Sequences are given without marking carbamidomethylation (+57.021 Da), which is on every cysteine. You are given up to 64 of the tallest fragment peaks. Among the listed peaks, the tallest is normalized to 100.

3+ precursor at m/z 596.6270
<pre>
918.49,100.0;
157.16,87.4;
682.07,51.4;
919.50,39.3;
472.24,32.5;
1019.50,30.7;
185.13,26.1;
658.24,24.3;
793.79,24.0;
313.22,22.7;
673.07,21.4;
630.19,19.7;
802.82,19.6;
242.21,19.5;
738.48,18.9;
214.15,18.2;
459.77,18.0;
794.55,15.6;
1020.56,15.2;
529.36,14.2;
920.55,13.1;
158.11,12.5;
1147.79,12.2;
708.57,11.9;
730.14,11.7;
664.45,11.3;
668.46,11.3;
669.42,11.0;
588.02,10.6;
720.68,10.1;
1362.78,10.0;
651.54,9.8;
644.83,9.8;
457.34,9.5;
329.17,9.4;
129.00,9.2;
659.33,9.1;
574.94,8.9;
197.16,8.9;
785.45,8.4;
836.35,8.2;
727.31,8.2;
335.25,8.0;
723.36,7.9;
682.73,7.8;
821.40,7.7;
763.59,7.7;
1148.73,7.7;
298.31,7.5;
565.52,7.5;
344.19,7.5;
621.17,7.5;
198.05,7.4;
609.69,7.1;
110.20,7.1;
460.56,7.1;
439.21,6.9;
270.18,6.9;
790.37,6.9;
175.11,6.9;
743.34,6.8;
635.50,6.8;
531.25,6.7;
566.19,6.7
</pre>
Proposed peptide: AIQISQQTPYWHCR, 99%
Molecular formula: C79H118N24O22S; Monoisotopic mass: 1786.8573 Da; Error: +1.0 ppm; Backbone bonds with an ion: 10 of 13; Protein: MAU2 chromatid cohesion factor homolog (MAU2, Q9Y6X3); Residues: 133-146; Species: Homo sapiens; Precursor neutral mass: 1786.859 Da; Order not shown by the fragments: A1-I2, S5-Q7
Interpreted peaks: 110.20 [imm H], 157.16 [a2 or y1-H2O], 175.11 [y1], 185.13 [b2], 313.22 [b3], 335.25 [y2], 459.77 [y6^2], 472.24 [y3], 658.24 [y4], 659.33 [y4 iso1], 673.07 [y10-H2O^2], 682.07 [y10^2], 727.31 [b12^2], 738.48 [y11^2], 802.82 [y12^2], 821.40 [y5], 918.49 [y6], 919.50 [y6 iso1], 1019.50 [y7], 1020.56 [y7 iso1], 1362.78 [y10]

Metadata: organism=Homo sapiens. Digestion enzyme: trypsin. Recorded with HCD fragmentation (instrument: Orbitrap Eclipse). MS2 resolution: low (0.5 m/z tolerance).